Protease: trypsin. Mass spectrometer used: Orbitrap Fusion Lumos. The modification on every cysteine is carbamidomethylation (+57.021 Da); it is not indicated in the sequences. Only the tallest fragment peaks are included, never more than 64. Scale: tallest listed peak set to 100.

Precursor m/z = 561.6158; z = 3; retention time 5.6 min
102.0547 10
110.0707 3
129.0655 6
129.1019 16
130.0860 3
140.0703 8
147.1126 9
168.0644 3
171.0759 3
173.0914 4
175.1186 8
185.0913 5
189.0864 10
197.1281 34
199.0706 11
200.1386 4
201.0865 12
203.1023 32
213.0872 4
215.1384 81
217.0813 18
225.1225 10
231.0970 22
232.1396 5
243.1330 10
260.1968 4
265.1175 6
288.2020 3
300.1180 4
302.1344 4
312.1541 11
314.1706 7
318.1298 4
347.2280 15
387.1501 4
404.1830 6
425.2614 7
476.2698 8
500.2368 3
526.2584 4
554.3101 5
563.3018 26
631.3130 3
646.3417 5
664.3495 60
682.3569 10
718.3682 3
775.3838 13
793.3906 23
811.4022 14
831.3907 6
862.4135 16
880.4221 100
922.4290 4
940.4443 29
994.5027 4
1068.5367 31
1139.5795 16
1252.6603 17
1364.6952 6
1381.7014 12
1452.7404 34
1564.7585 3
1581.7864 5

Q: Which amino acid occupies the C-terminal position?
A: The residue is arginine (R).

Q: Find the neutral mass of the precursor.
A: It comes to 1681.826 Da, via (m/z − 1.00728) × 3.

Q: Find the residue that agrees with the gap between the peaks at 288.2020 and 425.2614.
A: The residue mass of histidine (H) is 137.0589, which matches the gap of 137.0594.

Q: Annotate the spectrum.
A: {"175.12": "y1", "288.20": "y2", "425.26": "y3", "682.36": "y5", "811.40": "y6", "940.44": "y7", "1068.54": "y8", "1139.58": "y9", "1252.66": "y10", "1381.70": "y11", "1452.74": "y12", "1581.79": "y13", "231.10": "b2", "302.13": "b3", "664.35": "y5-H2O", "793.39": "y6-H2O", "922.43": "y7-H2O", "718.37": "y12-NH3++", "1564.76": "y13-NH3", "213.09": "b2-H2O", "203.10": "a2", "173.09": "int(EA-CO)", "200.14": "int(AK)", "201.09": "int(EA)", "215.14": "int(EL-CO)", "225.12": "int(EL-H2O)", "243.13": "int(EL)", "314.17": "int(AEL)", "387.15": "int(EEQ)", "102.05": "immonium E", "110.07": "immonium H"}

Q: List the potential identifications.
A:
1) TEAELAKEEQEHLR - 99%

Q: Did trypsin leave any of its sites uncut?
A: 1 in total, after K7.

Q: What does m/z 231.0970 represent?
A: m/z 231.0970 is assigned as b2, that is, the first 2 residues (TE), charge 1+.

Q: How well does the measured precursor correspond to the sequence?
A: Calc. m/z 561.6163, error -0.9 ppm.